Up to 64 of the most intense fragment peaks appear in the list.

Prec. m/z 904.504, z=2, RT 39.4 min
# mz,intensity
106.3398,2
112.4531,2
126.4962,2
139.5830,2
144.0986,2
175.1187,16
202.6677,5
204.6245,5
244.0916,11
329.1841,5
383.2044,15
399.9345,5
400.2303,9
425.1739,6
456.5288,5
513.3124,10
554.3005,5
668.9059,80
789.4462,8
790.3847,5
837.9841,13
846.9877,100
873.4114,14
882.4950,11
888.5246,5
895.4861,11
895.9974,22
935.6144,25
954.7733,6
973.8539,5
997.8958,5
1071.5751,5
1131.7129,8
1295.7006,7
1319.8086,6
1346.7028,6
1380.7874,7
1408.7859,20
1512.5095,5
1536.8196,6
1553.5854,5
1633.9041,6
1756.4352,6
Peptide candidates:
  DQLDSTGRPLVILPQR (very likely, 90%)
PTMs: none
Share of listed intensity explained: 75%
Backbone bonds with an ion: 7 of 15
Neutral mass: 1806.993 Da
Assigned peaks: 846.9877 y15^2; 668.9059 y12^2; 935.6144 y8; 895.9974 p-NH3^2; 1408.7859 b13; 175.1187 y1; 383.2044 y3-NH3; 873.4114 b8; 837.9841 y15-H2O^2; 244.0916 b2; 895.4861 p-H2O^2; 513.3124 y4; 400.2303 y3; 1131.7129 y10-NH3; 1380.7874 a13; 1295.7006 b12; 1633.9041 b15; 329.1841 a3

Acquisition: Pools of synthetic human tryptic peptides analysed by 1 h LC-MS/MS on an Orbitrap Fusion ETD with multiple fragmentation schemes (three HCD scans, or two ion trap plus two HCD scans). Sample conditions: run type: standard. The technique used to fragment the peptides was HCD. These are synthetic peptides, not a digest.